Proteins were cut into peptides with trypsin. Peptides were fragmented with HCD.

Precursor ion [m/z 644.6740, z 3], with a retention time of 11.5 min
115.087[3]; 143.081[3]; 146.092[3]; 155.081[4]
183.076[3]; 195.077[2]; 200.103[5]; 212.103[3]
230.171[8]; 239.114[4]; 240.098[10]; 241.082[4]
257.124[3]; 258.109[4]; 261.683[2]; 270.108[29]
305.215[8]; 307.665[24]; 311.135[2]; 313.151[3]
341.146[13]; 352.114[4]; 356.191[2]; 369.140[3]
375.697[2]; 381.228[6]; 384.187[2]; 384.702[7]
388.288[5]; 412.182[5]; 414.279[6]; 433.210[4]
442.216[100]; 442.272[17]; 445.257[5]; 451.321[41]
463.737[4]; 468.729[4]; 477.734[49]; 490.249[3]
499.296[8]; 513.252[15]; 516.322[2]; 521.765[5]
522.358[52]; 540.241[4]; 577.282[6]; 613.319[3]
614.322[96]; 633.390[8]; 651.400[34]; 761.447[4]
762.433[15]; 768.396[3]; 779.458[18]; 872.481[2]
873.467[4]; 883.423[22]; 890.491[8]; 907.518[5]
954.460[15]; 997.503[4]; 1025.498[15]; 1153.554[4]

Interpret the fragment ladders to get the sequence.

The precursor ion (m/z 644.6740, charge 3+) has a neutral mass of 1931.000 Da.

Starting from water plus a proton (19.018), the y series reads from the C-terminus:
y1 451.321: +432.303 = K(+304.21)
y2 522.358: +71.037 = A
y3 651.400: +129.042 = E
y4 779.458: +128.058 = Q
y5 907.518: +128.060 = Q
Gap between the last y ion and the whole peptide (MH+): 1024.49 = a stretch that the mass alone does not identify

b ladder (N-terminus first), start = proton (1.007):
b1 442.272: +441.265 = H with the terminal +304.21
b2 499.296: +57.024 = G
b3 614.322: +115.026 = D
b5 768.396: +154.074 = a gap, perhaps G + P
b6 883.423: +115.027 = D
b7 954.460: +71.037 = A
b8 1025.498: +71.038 = A
b9 1153.554: +128.056 = Q

These steps get as far as (tmtpro)-HGD[gap 154.074]DAAQQEAK(tmtpro), leaving the gaps open.

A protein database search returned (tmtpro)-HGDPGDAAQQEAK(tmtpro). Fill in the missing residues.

- PG: calculated 154.074, observed 154.074
Calculated mass 1930.999 Da; observed 1931.000 Da.

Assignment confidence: 0.99
Peak labels:
451.321,y1
522.358,y2
261.683,y2^2
651.400,y3
779.458,y4
907.518,y5
442.272,b1
499.296,b2
614.322,b3
307.665,b3^2
356.191,b4^2
768.396,b5
384.702,b5^2
883.423,b6
442.216,b6^2
954.460,b7
477.734,b7^2
1025.498,b8
513.252,b8^2
1153.554,b9
577.282,b9^2
633.390,y3-18
761.447,y4-18
762.433,y4-17
381.228,y4-18^2
890.491,y5-17
445.257,y5-18^2
375.697,b5-18^2
433.210,b6-18^2
468.729,b7-18^2
414.279,a1
997.503,a8
115.087,int AA-28
143.081,int AA
155.081,int PG
200.103,int AQ
240.098,int QE-18
257.124,int QQ
258.109,int QE
270.108,int GDP
341.146,int PGDA
412.182,int PGDAA
540.241,int PGDAAQ
305.215,cleaved tag